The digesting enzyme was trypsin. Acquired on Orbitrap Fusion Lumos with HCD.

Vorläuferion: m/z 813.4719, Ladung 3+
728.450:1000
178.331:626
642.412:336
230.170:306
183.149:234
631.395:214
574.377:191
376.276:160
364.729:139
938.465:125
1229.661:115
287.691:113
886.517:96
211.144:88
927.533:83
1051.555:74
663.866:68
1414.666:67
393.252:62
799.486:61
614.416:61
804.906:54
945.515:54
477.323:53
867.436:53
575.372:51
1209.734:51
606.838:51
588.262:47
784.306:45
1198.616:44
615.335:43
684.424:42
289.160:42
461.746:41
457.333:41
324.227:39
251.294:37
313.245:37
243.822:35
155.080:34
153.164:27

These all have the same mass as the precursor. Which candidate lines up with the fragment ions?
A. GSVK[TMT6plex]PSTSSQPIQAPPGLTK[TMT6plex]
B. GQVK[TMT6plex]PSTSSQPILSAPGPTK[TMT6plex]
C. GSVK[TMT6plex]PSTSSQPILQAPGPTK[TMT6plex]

(B)
How many b and y ions match? 3 for A, 15 for B and 10 for C.

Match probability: 99%
Interpreted peaks:
mz,ion
376.28,y1
477.32,y2
574.38,y3
287.69,y3^2
631.40,y4
728.45,y5
364.73,y5^2
799.49,y6
886.52,y7
1209.73,y10
642.41,b4
927.53,b7
1229.66,b10
615.34,b10^2
663.87,b11^2
614.42,a4
155.08,int PG
183.15,int PI-CO
211.14,int PI
324.23,int PIL
457.33,int VK[TMT6plex]
588.26,int PSTSSQ
230.17,cleaved tag